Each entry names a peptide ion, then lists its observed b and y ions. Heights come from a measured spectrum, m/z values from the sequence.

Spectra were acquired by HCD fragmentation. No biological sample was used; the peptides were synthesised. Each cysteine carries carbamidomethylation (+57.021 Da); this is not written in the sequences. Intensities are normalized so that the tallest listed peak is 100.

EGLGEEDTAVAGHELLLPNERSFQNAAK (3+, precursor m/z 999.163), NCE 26
m/z 147.113 (10) <y1>
m/z 187.071 (50) <b2>
m/z 218.150 (7) <y2>
m/z 300.155 (14) <b3>
m/z 357.177 (6) <b4>
m/z 486.219 (9) <b5>
m/z 631.318 (45) <y11^2>
m/z 687.860 (23) <y12^2>
m/z 800.944 (9) <y14^2>
m/z 865.465 (24) <y15^2>
m/z 902.374 (6) <b9>
m/z 933.995 (18) <y16^2>
m/z 962.505 (57) <y17^2>
m/z 998.024 (100) <y18^2>
m/z 1001.442 (7) <b10>
m/z 1047.558 (61) <y19^2>
m/z 1083.077 (45) <y20^2>
m/z 1191.114 (26) <y22^2>
m/z 1255.635 (28) <y23^2>
m/z 1261.628 (46) <y11>
m/z 1320.157 (8) <y24^2>
m/z 1348.667 (39) <y25^2>

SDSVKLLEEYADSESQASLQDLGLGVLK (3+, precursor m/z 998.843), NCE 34
m/z 147.113 (55) <y1>
m/z 203.066 (34) <b2>
m/z 260.197 (85) <y2>
m/z 290.098 (10) <b3>
m/z 359.265 (17) <y3>
m/z 389.167 (27) <b4>
m/z 416.287 (100) <y4>
m/z 529.371 (28) <y5>
m/z 586.392 (91) <y6>
m/z 630.346 (51) <b6>
m/z 699.476 (56) <y7>
m/z 743.430 (49) <b7>
m/z 814.503 (67) <y8>
m/z 872.472 (37) <b8>
m/z 942.562 (63) <y9>
m/z 1001.515 (67) <b9>
m/z 1055.646 (34) <y10>
m/z 1142.678 (94) <y11>
m/z 1164.578 (25) <b10>
m/z 1213.715 (62) <y12>
m/z 1235.615 (21) <b11>
m/z 1341.774 (17) <y13>
m/z 1350.642 (17) <b12>
m/z 1428.806 (30) <y14>

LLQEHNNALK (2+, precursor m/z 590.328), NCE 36
m/z 147.113 (100) <y1>
m/z 227.175 (51) <b2>
m/z 260.197 (41) <y2>
m/z 348.693 (15) <y6^2>
m/z 355.234 (16) <b3>
m/z 413.214 (15) <y7^2>
m/z 425.214 (19) <b7^2>
m/z 445.277 (34) <y4>
m/z 533.786 (76) <y9^2>
m/z 559.320 (54) <y5>
m/z 696.379 (94) <y6>
m/z 825.421 (99) <y7>
m/z 849.421 (19) <b7>
m/z 920.458 (51) <b8>
m/z 953.480 (54) <y8>
m/z 1033.542 (12) <b9>
m/z 1066.564 (20) <y9>

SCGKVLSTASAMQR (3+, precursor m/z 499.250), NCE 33
m/z 175.119 (18) <y1>
m/z 217.613 (2) <y3^2>
m/z 248.070 (17) <b2>
m/z 253.131 (2) <y4^2>
m/z 296.647 (2) <y5^2>
m/z 303.178 (11) <y2>
m/z 305.091 (3) <b3>
m/z 323.173 (3) <b6^2>
m/z 332.166 (1) <y6^2>
m/z 433.186 (6) <b4>
m/z 434.218 (39) <y3>
m/z 496.247 (1) <b10^2>
m/z 505.255 (41) <y4>
m/z 532.255 (14) <b5>
m/z 592.287 (100) <y5>
m/z 596.329 (1) <y11^2>
m/z 624.840 (4) <y12^2>
m/z 645.339 (16) <b6>
m/z 663.324 (40) <y6>
m/z 732.371 (6) <b7>
m/z 764.372 (13) <y7>
m/z 833.419 (8) <b8>
m/z 851.404 (15) <y8>
m/z 904.456 (2) <b9>
m/z 964.488 (6) <y9>
m/z 991.488 (1) <b10>
m/z 1063.556 (3) <y10>

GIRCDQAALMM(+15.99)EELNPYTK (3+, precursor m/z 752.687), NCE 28
m/z 147.113 (14) <y1>
m/z 248.160 (18) <y2>
m/z 327.214 (3) <b3>
m/z 365.669 (3) <b6^2>
m/z 401.187 (18) <b7^2>
m/z 411.224 (6) <y3>
m/z 436.706 (42) <b8^2>
m/z 493.248 (31) <b9^2>
m/z 508.277 (95) <y4>
m/z 558.768 (12) <b10^2>
m/z 570.766 (25) <y9^2>
m/z 602.271 (12) <b5>
m/z 622.320 (43) <y5>
m/z 632.286 (12) <b11^2>
m/z 636.286 (33) <y10^2>
m/z 692.828 (5) <y11^2>
m/z 696.807 (6) <b12^2>
m/z 730.330 (14) <b6>
m/z 735.404 (35) <y6>
m/z 761.328 (11) <b13^2>
m/z 801.367 (28) <b7>
m/z 817.870 (4) <b14^2>
m/z 864.446 (43) <y7>
m/z 872.404 (100) <b8>
m/z 985.488 (92) <b9>
m/z 993.489 (57) <y8>
m/z 1116.529 (35) <b10>
m/z 1140.524 (52) <y9>
m/z 1263.564 (6) <b11>
m/z 1271.565 (37) <y10>
m/z 1384.649 (10) <y11>

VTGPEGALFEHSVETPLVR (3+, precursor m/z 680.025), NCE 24
m/z 175.119 (2) <y1>
m/z 201.123 (31) <b2>
m/z 242.666 (1) <y4^2>
m/z 258.145 (1) <b3>
m/z 274.187 (1) <y2>
m/z 293.190 (1) <y5^2>
m/z 355.198 (1) <b4>
m/z 357.711 (1) <y6^2>
m/z 484.240 (2) <b5>
m/z 484.324 (5) <y4>
m/z 519.291 (4) <y9^2>
m/z 541.262 (1) <b6>
m/z 569.780 (1) <b11^2>
m/z 583.812 (2) <y10^2>
m/z 585.372 (6) <y5>
m/z 612.299 (1) <b7>
m/z 657.346 (10) <y11^2>
m/z 662.830 (1) <b13^2>
m/z 713.888 (12) <y12^2>
m/z 725.383 (1) <b8>
m/z 727.352 (1) <b14^2>
m/z 749.407 (8) <y13^2>
m/z 777.917 (32) <y14^2>
m/z 813.483 (3) <y7>
m/z 842.439 (11) <y15^2>
m/z 882.944 (1) <b17^2>
m/z 890.965 (21) <y16^2>
m/z 900.515 (5) <y8>
m/z 919.476 (100) <y17^2>
m/z 970.000 (20) <y18^2>
m/z 1001.494 (1) <b10>
m/z 1037.574 (2) <y9>
m/z 1166.616 (1) <y10>
m/z 1313.685 (1) <y11>
m/z 1426.769 (1) <y12>